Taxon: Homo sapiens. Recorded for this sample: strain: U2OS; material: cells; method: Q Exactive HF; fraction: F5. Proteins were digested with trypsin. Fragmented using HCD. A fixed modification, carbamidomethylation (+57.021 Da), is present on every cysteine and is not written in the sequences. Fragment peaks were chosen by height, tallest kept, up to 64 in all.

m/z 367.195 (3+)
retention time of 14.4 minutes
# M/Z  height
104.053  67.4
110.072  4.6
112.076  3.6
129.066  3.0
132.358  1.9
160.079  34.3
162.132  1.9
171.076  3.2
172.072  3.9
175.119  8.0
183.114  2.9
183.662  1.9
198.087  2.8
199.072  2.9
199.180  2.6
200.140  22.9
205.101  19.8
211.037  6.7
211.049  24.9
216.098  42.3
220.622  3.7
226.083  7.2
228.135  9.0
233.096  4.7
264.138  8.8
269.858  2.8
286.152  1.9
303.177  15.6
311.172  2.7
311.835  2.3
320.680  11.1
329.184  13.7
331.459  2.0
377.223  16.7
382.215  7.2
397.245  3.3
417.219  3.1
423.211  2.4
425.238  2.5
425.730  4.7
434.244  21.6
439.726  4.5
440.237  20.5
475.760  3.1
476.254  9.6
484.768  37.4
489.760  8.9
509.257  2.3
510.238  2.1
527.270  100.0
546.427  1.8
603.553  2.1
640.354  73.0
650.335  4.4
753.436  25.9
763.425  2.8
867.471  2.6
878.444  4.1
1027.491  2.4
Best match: MTNLLSHQR
Confidence in the match: high
Other possibilities: none
Formula: C45H78N16O14S | Bond coverage: 8 of 8 | Species: Homo sapiens | Measured neutral mass: 1098.563 Da | Residues whose order the peaks leave open: none
Ion assignments:
175.119,y1+
303.177,y2+
440.237,y3+
220.622,y3++
527.270,y4+
264.138,y4++
640.354,y5+
320.680,y5++
753.436,y6+
377.223,y6++
434.244,y7++
484.768,y8++
233.096,b2+
286.152,y2-NH3+
423.211,y3-NH3+
509.257,y4-H2O+
510.238,y4-NH3+
425.238,y7-H2O++
425.730,y7-NH3++
475.760,y8-H2O++
476.254,y8-NH3++
205.101,a2+
198.087,int(TN-H2O)
200.140,int(NL-CO)
216.098,int(TN)
228.135,int(NL)
311.172,int(TNL-H2O)
329.184,int(TNL)
104.053,imm(M)
110.072,imm(H)